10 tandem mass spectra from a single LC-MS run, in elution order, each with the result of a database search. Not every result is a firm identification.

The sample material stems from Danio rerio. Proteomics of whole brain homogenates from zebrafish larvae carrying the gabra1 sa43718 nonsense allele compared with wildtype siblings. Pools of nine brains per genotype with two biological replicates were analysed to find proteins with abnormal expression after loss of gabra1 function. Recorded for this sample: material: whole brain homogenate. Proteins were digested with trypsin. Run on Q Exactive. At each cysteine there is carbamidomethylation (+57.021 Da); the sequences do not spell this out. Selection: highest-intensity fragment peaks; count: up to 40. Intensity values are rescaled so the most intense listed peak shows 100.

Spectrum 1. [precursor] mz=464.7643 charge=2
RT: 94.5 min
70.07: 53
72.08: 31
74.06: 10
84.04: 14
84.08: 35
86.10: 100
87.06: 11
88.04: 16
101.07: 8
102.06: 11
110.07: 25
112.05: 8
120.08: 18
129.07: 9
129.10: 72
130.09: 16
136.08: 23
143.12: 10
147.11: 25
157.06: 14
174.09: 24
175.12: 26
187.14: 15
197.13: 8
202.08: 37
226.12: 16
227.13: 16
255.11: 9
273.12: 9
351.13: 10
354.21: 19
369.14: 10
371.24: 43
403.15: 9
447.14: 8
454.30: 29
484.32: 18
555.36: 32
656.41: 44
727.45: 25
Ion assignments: Imm-P (70.07); Imm-V (72.08); Imm-T (74.06); Imm-L/I (86.10); a1 (87.06); a2 (174.09); y1 (175.12); int. PV (197.13); b2 (202.08); b3-H2O (255.11); b3 (273.12); y3-NH3 (354.21); y3 (371.24); y4 (484.32); y5 (555.36); y6 (656.41); y7 (727.45)
Suggested sequence: NSATAIPVR (prob. 99%)

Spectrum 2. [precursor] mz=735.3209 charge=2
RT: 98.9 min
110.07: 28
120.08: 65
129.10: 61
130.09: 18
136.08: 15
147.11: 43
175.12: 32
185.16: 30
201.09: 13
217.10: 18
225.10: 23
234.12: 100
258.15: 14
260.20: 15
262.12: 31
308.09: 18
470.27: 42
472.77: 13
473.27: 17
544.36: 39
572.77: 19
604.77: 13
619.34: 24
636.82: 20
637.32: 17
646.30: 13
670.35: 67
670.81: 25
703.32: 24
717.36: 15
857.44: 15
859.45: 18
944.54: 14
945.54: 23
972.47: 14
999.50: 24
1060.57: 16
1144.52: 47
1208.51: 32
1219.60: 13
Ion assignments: Imm-F (120.08); y1-H2O (129.10); y1-NH3 (130.09); y1 (147.11); a2 (234.12); y2 (260.20); b2 (262.12); y4 (544.36); y10-CH4SO^2+ (572.77); y10^2+ (604.77); prec-CH4SO^2+ (703.32); y7-CH4SO (857.44); y8-CH4SO (972.47); y10-CH4SO (1144.52); y10 (1208.51)
Suggested sequence: NFGDDM(+15.99)DDQRLK (prob. 90%)

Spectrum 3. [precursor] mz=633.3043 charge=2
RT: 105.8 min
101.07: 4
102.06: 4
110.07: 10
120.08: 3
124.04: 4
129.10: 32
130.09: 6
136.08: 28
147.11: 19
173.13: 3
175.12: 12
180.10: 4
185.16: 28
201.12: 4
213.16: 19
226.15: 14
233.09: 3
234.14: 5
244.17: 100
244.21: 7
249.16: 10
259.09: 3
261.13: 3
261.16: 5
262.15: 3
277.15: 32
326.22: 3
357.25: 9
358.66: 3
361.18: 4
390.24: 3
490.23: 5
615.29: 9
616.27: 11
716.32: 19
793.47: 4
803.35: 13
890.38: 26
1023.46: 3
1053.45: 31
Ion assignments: Imm-E (102.06); Imm-Y (136.08); y1 (175.12); a2 (185.16); b2 (213.16); y6^2+ (358.66); y3 (361.18); y4 (490.23); y6 (716.32); y7 (803.35); y8 (890.38); y9 (1053.45)
Suggested sequence: VLYSSPEEGER (prob. 99%)

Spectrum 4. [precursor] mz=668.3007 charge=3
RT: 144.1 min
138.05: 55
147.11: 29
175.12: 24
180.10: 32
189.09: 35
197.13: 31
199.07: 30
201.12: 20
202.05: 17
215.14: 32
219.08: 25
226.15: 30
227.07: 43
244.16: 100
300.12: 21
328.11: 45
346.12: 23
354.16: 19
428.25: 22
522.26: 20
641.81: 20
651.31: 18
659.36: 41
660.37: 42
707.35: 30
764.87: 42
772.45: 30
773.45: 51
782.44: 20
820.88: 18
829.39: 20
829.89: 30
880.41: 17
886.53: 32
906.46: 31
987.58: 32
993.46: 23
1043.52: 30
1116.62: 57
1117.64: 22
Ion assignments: y1 (147.11); y2-H2O (226.15); b2-H2O (227.07); y2 (244.16); b3-H2O (328.11); b3 (346.12); y8^2+ (522.26); y10-H2O^2+ (641.81); y11^2+ (707.35); y12^2+ (764.87); y13-NH3^2+ (820.88); y13^2+ (829.39); y13^2+ iso1 (829.89); y7 (906.46); y8 (1043.52)
Suggested sequence: (+42.01)-SDTEDIEQHFEEEKPK (prob. 90%)

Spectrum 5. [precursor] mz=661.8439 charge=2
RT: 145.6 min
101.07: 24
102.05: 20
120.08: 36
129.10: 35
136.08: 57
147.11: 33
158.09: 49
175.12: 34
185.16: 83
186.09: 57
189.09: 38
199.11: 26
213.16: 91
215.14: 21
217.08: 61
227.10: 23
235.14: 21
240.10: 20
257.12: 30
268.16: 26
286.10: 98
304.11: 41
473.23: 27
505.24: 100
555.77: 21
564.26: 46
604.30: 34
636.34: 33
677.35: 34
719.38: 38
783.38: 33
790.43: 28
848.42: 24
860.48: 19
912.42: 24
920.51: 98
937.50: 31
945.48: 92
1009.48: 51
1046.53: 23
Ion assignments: Imm-E (102.05); Imm-Y (136.08); y1-NH3 (158.09); y1 (175.12); a2 (185.16); b2 (213.16); y8^2+ (505.24); y9^2+ (555.77); y5 (636.34); y6-CH4SO (719.38); y6 (783.38); y7-CH4SO (848.42); y7 (912.42); y8-CH4SO (945.48); y8 (1009.48); y9-CH4SO (1046.53)
Suggested sequence: VLTPEM(+15.99)YANLR (prob. 90%)

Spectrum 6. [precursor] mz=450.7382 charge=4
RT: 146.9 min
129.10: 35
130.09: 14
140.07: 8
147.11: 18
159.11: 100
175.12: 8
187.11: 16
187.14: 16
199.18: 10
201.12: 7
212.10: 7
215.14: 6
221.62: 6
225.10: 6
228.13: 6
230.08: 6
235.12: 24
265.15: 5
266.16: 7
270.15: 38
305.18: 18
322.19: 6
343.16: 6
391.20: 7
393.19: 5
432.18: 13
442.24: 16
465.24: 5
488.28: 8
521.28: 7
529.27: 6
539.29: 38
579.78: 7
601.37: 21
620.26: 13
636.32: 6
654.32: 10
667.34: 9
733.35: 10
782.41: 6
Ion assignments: y1-H2O (129.10); y1-NH3 (130.09); y1 (147.11); a2 (159.11); b2 (187.11); int. TL-CO (187.14); y2-NH3 (201.12); int. TL (215.14); y4^2+ (221.62); int. HS (225.10); int. VQ (228.13); int. ND (230.08); int. PH (235.12); y5^2+ (270.15); y3 (305.18); int. IND (343.16); int. DFK (391.20); int. PHSA (393.19); y4 (442.24); y8^2+ (465.24); y5-H2O (521.28); y5 (539.29); y10^2+ (579.78); y11^2+ (636.32); y6 (654.32); y7 (782.41)
Suggested sequence: SVQTLINDFKDPHSAK (prob. 99%)

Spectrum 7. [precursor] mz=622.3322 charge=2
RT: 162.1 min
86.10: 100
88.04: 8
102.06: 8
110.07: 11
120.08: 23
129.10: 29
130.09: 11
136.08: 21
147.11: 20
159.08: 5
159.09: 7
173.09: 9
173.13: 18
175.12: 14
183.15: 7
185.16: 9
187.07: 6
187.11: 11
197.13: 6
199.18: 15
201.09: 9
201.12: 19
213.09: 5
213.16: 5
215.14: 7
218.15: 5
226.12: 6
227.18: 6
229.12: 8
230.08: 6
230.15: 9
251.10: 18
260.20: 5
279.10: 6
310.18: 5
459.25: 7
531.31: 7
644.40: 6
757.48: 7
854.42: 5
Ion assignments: Imm-L/I (86.10); a1 (88.04); Imm-E (102.06); y1-H2O (129.10); y1-NH3 (130.09); y1 (147.11); y2-NH3 (201.12); y2 (218.15); b2 (230.08); y5 (531.31); y6 (644.40); y7 (757.48)
Suggested sequence: DNEQLLAELAK (prob. 99%)

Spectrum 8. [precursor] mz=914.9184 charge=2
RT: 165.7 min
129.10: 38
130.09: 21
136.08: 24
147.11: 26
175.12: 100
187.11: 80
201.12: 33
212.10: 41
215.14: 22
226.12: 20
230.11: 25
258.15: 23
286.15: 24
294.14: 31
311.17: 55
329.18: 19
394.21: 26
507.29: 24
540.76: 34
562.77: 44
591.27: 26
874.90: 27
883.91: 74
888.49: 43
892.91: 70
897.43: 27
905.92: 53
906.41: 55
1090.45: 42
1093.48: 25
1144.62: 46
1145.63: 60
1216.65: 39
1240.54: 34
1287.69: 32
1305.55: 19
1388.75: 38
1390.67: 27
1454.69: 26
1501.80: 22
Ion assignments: y1 (175.12); b2 (212.10); b3-NH3 (294.14); b3 (311.17); b4-H2O (394.21); b5-H2O (507.29); prec-H2O^2+ (905.92); prec-NH3^2+ (906.41); y9-CH4SO (1093.48); y10-CH4SO (1240.54)
Suggested sequence: NPVTIFSM(+15.99)ATNEM(+15.99)WR (prob. 60%)

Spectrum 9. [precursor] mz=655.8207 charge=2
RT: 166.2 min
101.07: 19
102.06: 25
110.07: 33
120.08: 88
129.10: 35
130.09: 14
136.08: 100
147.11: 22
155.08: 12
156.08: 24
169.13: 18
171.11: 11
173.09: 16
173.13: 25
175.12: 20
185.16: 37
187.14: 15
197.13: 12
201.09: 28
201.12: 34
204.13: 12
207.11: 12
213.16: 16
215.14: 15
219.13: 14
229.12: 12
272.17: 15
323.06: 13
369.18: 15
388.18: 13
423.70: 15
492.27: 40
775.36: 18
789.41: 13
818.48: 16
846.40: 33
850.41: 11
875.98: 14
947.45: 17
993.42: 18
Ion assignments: Imm-Q (101.07); Imm-E (102.06); Imm-F (120.08); b2 (171.11); y2-H2O (201.12); y2 (219.13); b7 (775.36); b8 (846.40); b9 (993.42)
Suggested sequence: IGAEEFQAM(+15.99)VLS (prob. 90%)

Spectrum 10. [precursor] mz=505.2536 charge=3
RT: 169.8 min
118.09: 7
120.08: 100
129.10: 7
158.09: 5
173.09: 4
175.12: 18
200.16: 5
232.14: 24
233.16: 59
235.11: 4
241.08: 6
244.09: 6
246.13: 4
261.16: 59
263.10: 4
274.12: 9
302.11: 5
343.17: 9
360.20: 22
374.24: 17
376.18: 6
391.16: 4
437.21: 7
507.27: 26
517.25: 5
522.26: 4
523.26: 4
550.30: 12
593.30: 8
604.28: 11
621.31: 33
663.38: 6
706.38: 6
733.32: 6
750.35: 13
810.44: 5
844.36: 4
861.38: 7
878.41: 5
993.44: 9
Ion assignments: Imm-F (120.08); y1-NH3 (158.09); y1 (175.12); y2 (232.14); a2 (233.16); int. FD-CO (235.11); int. DQ (244.09); b2 (261.16); int. FD (263.10); y3-NH3 (343.17); y3 (360.20); b3 (374.24); int. LFD (376.18); int. FDQ (391.16); y4 (507.27); y5-NH3 (604.28); y5 (621.31); y6-NH3 (733.32); y6 (750.35); y7-NH3 (861.38); y7 (878.41); y8 (993.44)
Suggested sequence: IFLFDQENFQGR (prob. 99%)